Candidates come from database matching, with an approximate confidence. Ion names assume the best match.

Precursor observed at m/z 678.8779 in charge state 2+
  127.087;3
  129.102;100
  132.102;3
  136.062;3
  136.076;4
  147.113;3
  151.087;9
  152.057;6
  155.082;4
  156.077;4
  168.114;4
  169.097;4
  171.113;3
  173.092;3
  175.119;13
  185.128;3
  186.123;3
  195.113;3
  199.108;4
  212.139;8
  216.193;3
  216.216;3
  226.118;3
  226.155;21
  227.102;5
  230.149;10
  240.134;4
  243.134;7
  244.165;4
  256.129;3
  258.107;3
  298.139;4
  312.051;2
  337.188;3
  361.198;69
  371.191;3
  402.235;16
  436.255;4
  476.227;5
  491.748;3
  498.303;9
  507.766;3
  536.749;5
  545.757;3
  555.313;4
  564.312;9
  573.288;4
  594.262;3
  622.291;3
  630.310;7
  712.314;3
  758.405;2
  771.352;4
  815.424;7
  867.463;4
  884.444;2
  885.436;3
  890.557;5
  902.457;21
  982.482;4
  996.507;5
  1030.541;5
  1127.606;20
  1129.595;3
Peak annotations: 132.102 [y1]; 573.288 [y5]; 630.310 [y6]; 758.405 [y7]; 815.424 [y8]; 902.457 [y9]; 1127.606 [y11]; 564.312 [y11^2]; 230.149 [b2]; 243.134 [y2-H2O]; 371.191 [y3-H2O]; 884.444 [y9-H2O]; 885.436 [y9-NH3]; 212.139 [b2-H2O]; 498.303 [int(PKSGK)]
Candidate sequences:
  KTPKSGKGPSQEL [99%]
Monoisotopic mass: 1355.7409 Da
Error: +0.3 ppm
Matched intensity: 23%
Bonds covered: 7 of 12
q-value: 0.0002

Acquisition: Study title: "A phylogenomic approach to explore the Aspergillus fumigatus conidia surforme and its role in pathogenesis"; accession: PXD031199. Proteins were digested with trypsin. Mass spectrometer: Q Exactive HF.